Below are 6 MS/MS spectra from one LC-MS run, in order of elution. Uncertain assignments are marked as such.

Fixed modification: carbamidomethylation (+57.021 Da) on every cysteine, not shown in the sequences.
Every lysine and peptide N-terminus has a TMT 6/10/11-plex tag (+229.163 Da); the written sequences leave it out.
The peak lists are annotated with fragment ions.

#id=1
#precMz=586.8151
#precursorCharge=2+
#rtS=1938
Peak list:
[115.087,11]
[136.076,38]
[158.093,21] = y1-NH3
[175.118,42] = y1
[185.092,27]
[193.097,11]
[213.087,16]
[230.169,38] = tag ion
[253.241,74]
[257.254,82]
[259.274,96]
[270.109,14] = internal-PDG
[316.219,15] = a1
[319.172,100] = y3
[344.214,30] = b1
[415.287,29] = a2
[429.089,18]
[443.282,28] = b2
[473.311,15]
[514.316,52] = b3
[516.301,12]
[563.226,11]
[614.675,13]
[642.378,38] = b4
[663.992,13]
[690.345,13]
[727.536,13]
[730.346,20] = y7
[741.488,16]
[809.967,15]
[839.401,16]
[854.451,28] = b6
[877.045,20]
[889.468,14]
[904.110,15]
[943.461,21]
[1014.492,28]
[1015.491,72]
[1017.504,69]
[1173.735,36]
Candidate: NVAQPDGSR
Posterior probability: 80%
Other possibilities: another sequence or form - 20%

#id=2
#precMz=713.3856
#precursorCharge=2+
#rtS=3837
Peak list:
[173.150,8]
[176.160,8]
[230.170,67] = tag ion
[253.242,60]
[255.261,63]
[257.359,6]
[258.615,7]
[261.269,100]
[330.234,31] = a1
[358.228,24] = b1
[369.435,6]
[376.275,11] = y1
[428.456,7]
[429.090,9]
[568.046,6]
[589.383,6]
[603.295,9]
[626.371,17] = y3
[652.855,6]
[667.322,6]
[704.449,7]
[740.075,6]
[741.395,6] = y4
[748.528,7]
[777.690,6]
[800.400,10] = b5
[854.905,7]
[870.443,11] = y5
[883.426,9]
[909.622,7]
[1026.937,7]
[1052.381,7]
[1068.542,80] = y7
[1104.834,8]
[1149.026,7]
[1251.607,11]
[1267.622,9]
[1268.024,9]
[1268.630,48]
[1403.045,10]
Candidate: QPTEDYSK
Posterior probability: 80%
Other possibilities: another sequence or form - 20%

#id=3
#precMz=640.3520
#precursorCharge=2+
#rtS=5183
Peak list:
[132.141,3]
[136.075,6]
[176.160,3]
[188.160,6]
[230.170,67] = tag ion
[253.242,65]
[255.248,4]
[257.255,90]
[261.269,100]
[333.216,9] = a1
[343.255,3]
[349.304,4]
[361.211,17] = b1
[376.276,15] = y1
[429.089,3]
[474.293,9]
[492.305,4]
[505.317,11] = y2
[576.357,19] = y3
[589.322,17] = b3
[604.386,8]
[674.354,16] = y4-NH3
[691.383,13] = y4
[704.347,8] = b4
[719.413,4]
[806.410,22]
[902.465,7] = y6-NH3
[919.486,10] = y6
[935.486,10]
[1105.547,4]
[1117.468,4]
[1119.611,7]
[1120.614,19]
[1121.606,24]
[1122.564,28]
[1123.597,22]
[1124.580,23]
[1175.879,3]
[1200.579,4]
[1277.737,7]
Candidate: MVEDAEK
Posterior probability: 70%
Other possibilities: another sequence or form - 30%

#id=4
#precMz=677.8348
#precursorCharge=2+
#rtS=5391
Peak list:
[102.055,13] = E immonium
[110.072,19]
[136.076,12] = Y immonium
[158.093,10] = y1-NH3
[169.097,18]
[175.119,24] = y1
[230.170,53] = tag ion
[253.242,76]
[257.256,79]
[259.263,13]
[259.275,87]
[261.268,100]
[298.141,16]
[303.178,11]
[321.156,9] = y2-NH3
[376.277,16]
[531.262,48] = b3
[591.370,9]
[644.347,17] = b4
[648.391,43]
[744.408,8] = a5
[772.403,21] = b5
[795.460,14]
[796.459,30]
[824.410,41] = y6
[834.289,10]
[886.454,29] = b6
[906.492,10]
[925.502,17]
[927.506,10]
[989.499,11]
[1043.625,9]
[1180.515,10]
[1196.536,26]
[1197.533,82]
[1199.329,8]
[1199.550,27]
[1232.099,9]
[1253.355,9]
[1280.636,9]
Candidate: GEDLQNMYR
Posterior probability: 85%
Other possibilities: another sequence or form - 15%
Modified residues: only the fixed ones | Theoretical neutral mass: 1353.6550 Da | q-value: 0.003

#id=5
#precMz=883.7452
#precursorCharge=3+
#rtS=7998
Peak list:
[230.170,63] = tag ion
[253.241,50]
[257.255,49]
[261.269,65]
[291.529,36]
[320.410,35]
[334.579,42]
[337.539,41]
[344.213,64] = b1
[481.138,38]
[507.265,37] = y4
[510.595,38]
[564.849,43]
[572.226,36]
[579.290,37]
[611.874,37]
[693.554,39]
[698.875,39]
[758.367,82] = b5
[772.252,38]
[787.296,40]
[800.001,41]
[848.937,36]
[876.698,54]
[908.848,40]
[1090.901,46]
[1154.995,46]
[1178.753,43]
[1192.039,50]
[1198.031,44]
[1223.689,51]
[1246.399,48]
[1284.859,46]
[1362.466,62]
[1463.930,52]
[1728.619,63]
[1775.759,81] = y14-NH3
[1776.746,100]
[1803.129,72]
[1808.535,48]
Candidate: NPDMAVPENTEEWREDFNAR
Posterior probability: 60%
Other possibilities: another sequence or form - 40%

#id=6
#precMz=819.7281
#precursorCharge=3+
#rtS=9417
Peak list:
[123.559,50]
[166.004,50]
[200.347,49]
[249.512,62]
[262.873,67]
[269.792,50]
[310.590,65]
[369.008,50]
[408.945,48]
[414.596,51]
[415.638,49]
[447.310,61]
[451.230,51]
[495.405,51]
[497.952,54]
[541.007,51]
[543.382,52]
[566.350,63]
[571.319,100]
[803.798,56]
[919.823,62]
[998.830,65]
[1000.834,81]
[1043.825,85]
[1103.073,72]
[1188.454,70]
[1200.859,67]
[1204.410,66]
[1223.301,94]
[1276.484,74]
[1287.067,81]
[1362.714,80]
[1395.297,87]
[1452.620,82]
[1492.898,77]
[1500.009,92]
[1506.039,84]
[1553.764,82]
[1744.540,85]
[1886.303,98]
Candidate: no confident match

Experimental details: Taxonomy: Mytilus galloprovincialis. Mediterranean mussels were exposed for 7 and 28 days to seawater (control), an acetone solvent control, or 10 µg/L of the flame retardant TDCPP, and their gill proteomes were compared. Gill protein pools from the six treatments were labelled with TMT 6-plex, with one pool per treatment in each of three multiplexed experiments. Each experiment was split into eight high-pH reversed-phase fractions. The sample: run type: fraction series; material: gills; mixed conditions: control, solvent control (acetone) and TDCPP 10 µg/L at 7 and 28 days; extract: high pH reversed-phase peptide fraction; fraction: fraction 2. Proteolysis: trypsin. These spectra were measured on LTQ Orbitrap Elite.